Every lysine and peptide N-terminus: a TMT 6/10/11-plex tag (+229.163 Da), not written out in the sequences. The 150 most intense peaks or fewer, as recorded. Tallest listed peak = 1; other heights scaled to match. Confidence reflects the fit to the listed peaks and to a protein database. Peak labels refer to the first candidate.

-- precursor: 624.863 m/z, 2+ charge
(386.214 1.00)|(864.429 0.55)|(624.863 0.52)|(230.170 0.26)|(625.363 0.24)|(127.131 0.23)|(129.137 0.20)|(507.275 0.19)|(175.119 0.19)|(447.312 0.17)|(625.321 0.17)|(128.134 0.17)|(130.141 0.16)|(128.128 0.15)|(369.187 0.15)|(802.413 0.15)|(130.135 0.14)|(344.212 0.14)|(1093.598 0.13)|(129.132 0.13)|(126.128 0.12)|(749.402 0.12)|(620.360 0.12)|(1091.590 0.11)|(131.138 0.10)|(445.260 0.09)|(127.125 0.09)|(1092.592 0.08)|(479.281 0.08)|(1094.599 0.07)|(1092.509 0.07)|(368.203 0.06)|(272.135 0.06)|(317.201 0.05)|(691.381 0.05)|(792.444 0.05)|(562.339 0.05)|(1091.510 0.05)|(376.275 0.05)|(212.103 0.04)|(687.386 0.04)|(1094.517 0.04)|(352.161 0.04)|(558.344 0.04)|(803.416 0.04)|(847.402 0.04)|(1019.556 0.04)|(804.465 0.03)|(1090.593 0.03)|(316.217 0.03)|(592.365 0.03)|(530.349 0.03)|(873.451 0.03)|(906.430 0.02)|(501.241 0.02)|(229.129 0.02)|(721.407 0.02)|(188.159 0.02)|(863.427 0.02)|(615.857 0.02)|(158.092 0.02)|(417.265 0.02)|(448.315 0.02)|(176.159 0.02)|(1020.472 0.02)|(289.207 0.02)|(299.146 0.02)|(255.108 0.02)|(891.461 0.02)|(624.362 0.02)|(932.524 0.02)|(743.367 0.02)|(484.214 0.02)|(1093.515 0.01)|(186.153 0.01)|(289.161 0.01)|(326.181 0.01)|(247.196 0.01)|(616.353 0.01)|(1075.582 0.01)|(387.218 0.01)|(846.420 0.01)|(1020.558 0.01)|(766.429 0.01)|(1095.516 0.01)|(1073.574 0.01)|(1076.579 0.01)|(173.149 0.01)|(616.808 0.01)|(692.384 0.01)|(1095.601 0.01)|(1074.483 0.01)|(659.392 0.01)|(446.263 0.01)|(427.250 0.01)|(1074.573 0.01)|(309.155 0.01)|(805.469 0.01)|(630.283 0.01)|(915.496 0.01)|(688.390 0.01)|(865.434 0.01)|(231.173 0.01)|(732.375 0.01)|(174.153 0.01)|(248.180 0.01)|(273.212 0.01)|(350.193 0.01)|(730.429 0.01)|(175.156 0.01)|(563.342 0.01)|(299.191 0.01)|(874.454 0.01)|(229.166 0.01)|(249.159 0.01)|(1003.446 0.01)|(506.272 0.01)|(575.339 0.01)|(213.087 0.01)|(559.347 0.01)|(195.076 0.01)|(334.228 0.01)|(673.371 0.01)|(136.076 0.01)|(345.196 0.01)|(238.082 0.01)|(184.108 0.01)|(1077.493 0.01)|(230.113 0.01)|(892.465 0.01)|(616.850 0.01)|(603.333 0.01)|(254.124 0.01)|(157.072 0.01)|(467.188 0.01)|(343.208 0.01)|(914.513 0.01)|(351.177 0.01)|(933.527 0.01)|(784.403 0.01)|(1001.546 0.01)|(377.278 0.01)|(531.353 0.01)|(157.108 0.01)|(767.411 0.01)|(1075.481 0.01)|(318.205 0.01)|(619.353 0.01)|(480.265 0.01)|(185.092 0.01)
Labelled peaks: 376.275 y1 | 447.312 y2 | 691.381 y4 | 804.465 y5 | 344.212 b1 | 445.260 b2 | 558.344 b3 | 673.371 b4 | 802.413 b5 | 873.451 b6 | 427.250 b2-H2O | 784.403 b5-H2O | 316.217 a1 | 417.265 a2 | 530.349 a3 | 615.857 parent-H2O(2+) | 624.863 parent(2+) | 230.170 whole tag | 126.128 tag reporter | 127.125 tag reporter | 127.131 tag reporter | 128.128 tag reporter | 128.134 tag reporter | 129.132 tag reporter | 129.137 tag reporter | 130.135 tag reporter | 130.141 tag reporter | 131.138 tag reporter | 231.173 whole tag 13C | 377.278 y1 13C | 446.263 b2 13C | 448.315 y2 13C | 531.353 a3 13C | 559.347 b3 13C | 616.353 parent-H2O(2+) 13C | 616.850 parent-H2O(2+) 13C2 | 625.363 parent(2+) 13C | 692.384 y4 13C | 803.416 b5 13C | 805.469 y5 13C | 874.454 b6 13C
ID: NTIDEAK, probability 45%; NITEDAK, probability 15%; NITDEAK, probability 10%

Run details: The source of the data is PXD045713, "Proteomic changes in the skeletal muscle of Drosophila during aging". This one is from Drosophila melanogaster. Thoraces (50 per sample) homogenised in 8 M urea, LysC/trypsin digestion, TMT 10-plex labelling, pooled, basic pH reverse-phase fractionation, acidic pH C18 nanoLC-MS/MS on Orbitrap Fusion, data-dependent HCD. Conditions of this sample: run type: fraction series; strain: w1118; material: thorax (skeletal muscle), male; mixed conditions: age 1 week and 8 weeks; fraction: 4. Enzyme used for proteolysis: trypsin. Tandem mass spectra were obtained on Orbitrap Fusion by means of HCD fragmentation.